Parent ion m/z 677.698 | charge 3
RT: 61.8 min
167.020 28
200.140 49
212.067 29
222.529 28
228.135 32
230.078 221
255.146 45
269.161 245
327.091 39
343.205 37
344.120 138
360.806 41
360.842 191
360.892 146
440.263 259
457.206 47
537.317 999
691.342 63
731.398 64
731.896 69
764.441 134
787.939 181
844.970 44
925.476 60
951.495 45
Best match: DNNLLGKFELTNIPPAPR with a sodium ion in place of a proton (+21.982 Da) (unlocalised)
ID confidence: probable, 90%
Protein: Heat shock cognate 70 kDa protein 2 (hspE-1, Q557E0)
Residues: 451-468
Species: Dictyostelium discoideum
Neutral mass: 2030.072 Da
Assignments: y5 at 537.317, y4 at 440.263, y5 2+ at 269.161, b2 at 230.078, y14 2+ at 787.939, b3 at 344.120, y7 at 764.441, y13 2+ M+1 at 731.896, y13 2+ at 731.398, b12 2+ at 691.342, internal-NL-CO at 200.140, b4 at 457.206, y2-NH3 at 255.146, b3-NH3 at 327.091, internal-NL at 228.135, b2-H2O at 212.067

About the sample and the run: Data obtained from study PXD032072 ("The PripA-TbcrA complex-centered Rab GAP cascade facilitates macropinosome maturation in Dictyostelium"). The biological source of the sample is Dictyostelium discoideum. Proteins were cut into peptides with trypsin. Instrument and fragmentation method: Q Exactive, HCD.